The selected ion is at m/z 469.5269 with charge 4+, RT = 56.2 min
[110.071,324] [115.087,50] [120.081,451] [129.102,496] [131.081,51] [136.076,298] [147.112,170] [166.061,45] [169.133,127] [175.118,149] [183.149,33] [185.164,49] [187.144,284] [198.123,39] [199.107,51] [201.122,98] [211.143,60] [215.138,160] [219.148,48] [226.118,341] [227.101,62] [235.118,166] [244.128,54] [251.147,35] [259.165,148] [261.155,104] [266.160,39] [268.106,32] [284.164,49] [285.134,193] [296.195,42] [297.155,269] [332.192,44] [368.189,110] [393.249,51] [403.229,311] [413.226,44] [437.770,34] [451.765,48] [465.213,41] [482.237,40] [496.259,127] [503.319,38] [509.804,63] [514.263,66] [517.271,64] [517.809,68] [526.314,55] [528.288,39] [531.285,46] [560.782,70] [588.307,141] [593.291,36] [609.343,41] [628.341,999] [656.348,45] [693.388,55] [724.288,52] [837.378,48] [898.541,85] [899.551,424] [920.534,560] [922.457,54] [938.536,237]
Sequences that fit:
1. FHKPITLTIPVPQAANK | firm, 99%
Modifications: none; Elemental formula: C88H143N23O22; Intensity explained: 65%; Cleavages seen: 10 of 16; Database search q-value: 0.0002; Observed mass: 1874.078 Da; Stretches of unproven order: F1-H2, P4-T8, P10-V11
Marked peaks:
628.341	y6
920.534	b8-H2O
129.102	y1-H2O
120.081	imm F
226.118	int(PQ)
110.071	imm H
403.229	y4
187.144	int(IT-CO)
297.155	int(PQA)
938.536	b8
285.134	b2
147.112	y1
215.138	int(IT)
368.189	int(PQAA)
261.155	y2
517.809	b9-NH3++
514.263	y5-NH3
211.143	int(PI)
526.314	b9++
244.128	y2-NH3
131.081	y2++
531.285	y5
413.226	b3
332.192	y3
482.237	int(PQAAN)
198.123	int(PQ-CO)
266.160	int(HK)
183.149	int(PI-CO)

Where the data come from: The sample was taken from Apis mellifera. Protein digestion was performed with trypsin. Acquisition was done on Q Exactive.